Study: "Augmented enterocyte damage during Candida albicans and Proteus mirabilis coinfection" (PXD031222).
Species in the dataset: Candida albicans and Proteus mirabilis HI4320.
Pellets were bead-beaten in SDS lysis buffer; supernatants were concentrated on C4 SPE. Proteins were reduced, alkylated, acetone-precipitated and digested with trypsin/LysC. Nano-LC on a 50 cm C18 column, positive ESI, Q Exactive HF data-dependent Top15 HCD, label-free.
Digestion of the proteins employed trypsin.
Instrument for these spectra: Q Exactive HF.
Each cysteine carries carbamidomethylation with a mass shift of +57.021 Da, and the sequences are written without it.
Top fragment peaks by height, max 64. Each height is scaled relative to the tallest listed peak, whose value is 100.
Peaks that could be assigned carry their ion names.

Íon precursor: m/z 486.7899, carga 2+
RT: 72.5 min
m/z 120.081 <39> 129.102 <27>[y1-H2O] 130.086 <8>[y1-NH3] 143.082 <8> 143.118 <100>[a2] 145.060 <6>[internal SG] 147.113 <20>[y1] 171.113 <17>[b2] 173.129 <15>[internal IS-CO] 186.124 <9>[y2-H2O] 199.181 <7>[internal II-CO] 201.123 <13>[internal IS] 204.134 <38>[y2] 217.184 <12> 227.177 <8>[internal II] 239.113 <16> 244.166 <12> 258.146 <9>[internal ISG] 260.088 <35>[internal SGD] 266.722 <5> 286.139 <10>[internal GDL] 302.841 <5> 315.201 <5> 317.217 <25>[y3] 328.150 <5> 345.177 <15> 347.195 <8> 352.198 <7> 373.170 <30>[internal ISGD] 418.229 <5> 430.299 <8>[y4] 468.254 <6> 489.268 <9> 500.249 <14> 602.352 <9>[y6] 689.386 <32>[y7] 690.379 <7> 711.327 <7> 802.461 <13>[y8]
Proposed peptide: GIISGDLLGK
Certainty: 0.99
Elemental formula: C43H77N11O14
Mass error: +0.1 ppm
Explained intensity: 70%
Organism: Proteus mirabilis
Measured neutral mass: 971.565 Da
Stretches of unproven order: G1-I2, G5-D6
Probable second peptide in the scan: THLTEEIFAAAEK, charge 3, m/z 487.25; its peaks: b2 at 239.113, y3 at 347.195, b3 at 352.198, y4 at 418.229, y5 at 489.268, b6 at 711.327